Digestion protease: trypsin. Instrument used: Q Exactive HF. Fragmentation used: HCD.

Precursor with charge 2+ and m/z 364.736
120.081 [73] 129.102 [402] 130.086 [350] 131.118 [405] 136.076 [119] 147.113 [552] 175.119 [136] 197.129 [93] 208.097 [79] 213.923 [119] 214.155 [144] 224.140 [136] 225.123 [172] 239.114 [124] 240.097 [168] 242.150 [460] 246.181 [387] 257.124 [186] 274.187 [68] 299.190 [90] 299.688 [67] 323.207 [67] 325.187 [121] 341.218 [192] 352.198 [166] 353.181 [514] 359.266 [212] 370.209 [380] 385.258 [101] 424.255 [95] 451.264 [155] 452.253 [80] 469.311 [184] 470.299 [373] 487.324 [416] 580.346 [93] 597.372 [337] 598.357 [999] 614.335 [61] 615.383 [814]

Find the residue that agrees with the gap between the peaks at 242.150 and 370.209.
The residue matching the gap of 128.059 is glutamine (Q), residue mass 128.059.

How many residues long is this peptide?
Residue count: 7.

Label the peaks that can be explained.
147.113 -> y1 +K, 246.181 -> y2 +V, 359.266 -> y3 +L, 487.324 -> y4 +Q, 615.383 -> y6 +GA, 242.150 -> b3 +LGA, 370.209 -> b4 +Q, 129.102 -> y1-H2O, 130.086 -> y1-NH3, 469.311 -> y4-H2O, 470.299 -> y4-NH3, 598.357 -> y6-NH3, 224.140 -> b3-H2O, 352.198 -> b4-H2O, 353.181 -> b4-NH3, 214.155 -> a3, 257.124 -> int GAQ, 341.218 -> int QLV

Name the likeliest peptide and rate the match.
LGAQLVK
Conf.: very high, 99%

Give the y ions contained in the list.
y1, y2, y3, y4 and y6.